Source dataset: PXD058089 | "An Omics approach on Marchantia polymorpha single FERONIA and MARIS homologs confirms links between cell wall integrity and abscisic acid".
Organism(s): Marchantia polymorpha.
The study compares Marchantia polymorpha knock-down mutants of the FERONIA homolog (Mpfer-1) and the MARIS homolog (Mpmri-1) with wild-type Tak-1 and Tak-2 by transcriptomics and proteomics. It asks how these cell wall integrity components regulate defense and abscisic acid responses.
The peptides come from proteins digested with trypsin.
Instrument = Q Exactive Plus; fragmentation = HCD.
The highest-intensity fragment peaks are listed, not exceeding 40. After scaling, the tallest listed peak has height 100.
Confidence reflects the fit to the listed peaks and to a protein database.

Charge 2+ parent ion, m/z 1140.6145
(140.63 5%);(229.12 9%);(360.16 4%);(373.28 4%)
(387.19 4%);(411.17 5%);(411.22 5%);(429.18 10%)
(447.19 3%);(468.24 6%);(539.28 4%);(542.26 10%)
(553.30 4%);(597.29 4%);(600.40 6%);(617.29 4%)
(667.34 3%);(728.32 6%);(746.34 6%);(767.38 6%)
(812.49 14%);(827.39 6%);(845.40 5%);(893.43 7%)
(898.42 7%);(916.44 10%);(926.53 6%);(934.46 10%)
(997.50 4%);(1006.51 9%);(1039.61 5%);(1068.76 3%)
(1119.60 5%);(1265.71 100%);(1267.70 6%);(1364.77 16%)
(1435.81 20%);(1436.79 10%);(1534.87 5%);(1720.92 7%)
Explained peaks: 373.28 (y3+) | 600.40 (y5+) | 812.49 (y7+) | 926.53 (y8+) | 1039.61 (y9+) | 1265.71 (y11+) | 1364.77 (y12+) | 1435.81 (y13+) | 1534.87 (y14+) | 1720.92 (y16+) | 229.12 (b2+) | 360.16 (b3+) | 447.19 (b4+) | 617.29 (b6+) | 746.34 (b7+) | 845.40 (b8+) | 916.44 (b9+) | 429.18 (b4-H2O+) | 542.26 (b5-H2O+) | 728.32 (b7-H2O+) | 827.39 (b8-H2O+) | 898.42 (b9-H2O+) | 997.50 (b10-H2O+) | 387.19 (internal SIGE) | 553.30 (internal PDQVL)
Best hit: EVMSIGEVAVPELNPDQVLIK
Confidence in the match: very high, 99%
Alternative assignments: none
Mods: none
Chemical formula: C101H170N24O33S
Theoretical neutral mass: 2279.2083 Da
Backbone bonds with an ion: 14 of 20
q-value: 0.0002
Source protein: Enoyl reductase (ER) domain-containing protein (AXG93_4620s1650, A0A176VX20)
Species: Marchantia polymorpha
Precursor neutral mass: 2279.214 Da